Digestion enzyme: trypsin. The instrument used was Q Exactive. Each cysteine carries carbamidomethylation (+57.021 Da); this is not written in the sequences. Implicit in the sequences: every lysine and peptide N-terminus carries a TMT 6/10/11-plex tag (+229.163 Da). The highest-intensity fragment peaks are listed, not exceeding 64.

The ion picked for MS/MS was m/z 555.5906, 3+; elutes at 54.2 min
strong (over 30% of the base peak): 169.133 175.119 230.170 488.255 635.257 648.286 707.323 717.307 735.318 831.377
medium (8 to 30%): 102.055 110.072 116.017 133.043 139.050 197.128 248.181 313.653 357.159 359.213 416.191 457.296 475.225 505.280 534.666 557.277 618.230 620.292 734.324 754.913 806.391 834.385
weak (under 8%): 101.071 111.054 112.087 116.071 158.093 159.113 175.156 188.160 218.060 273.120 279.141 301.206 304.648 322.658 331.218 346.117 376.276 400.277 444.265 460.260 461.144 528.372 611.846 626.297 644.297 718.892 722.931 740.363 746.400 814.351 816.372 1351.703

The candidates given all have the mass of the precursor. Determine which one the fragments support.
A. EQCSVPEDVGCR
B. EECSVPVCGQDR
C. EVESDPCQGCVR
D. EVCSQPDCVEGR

Answer: B
The matched b and y ions number 4 for A, 11 for B, 2 for C and 5 for D.

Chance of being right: 0.99
Marked peaks:
* 101.07 = immonium Q
* 102.06 = immonium E
* 112.09 = immonium R-NH3
* 133.04 = immonium C(cam)
* 158.09 = y_1-NH3
* 169.13 = int. VP-CO
* 175.12 = y_1
* 197.13 = int. VP
* 218.06 = int. CG
* 230.17 = intact tag
* 273.12 = y_2-NH3
* 331.22 = a_1
* 346.12 = int. CGQ
* 357.16 = int. PVC
* 359.21 = b_1
* 416.19 = y_7^2
* 460.26 = a_2
* 461.14 = int. CGQD
* 475.23 = y_4
* 488.26 = b_2
* 618.23 = y_5-NH3
* 620.29 = a_3
* 635.26 = y_5
* 648.29 = b_3
* 707.32 = a_4
* 717.31 = b_4-H2O
* 734.32 = y_6
* 735.32 = b_4
* 806.39 = a_5
* 814.35 = y_7-NH3
* 816.37 = b_5-H2O
* 831.38 = y_7
* 834.39 = b_5